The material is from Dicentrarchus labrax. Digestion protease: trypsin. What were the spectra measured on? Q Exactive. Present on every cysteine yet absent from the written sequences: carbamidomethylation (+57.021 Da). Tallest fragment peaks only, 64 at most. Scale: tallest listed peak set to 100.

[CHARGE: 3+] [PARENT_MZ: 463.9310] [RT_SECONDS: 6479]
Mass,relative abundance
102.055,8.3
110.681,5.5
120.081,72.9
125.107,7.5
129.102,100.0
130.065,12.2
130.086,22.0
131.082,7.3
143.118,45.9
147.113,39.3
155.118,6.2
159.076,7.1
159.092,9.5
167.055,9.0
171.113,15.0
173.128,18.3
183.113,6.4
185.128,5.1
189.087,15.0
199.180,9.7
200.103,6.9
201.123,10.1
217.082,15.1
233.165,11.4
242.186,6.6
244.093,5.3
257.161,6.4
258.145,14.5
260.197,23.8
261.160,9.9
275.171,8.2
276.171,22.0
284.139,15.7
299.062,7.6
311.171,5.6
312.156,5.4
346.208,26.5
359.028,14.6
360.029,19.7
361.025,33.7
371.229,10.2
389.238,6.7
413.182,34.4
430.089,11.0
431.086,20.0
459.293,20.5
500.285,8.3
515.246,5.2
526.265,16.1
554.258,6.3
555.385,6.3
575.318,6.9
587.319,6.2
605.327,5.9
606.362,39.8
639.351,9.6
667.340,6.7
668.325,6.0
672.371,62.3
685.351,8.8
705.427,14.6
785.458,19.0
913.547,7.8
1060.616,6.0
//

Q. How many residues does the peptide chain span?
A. The peptide has 13 residues.

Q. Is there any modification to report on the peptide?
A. None.

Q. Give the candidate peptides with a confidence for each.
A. GLSAENLVFLAQK
Match confidence: 99%
Alternative assignments: none close

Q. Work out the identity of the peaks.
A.
- 102.055: imm. E
- 120.081: imm. F
- 129.102: y1-H2O
- 130.086: y1-NH3
- 143.118: a2
- 147.113: y1
- 171.113: b2
- 257.161: y2-H2O
- 258.145: b3
- 275.171: y2
- 311.171: b4-H2O
- 346.208: y3
- 459.293: y4
- 554.258: b6-H2O
- 606.362: y5
- 667.340: b7-H2O
- 668.325: b7-NH3
- 685.351: b7
- 705.427: y6
Likely interfering peptide: LSEFKLPWEIK (3+), giving b2 201.123, y2 260.197, y3 389.238, y4 575.318, b5 605.327, y5 672.371, y6 785.458, y7 913.547, y8 1060.616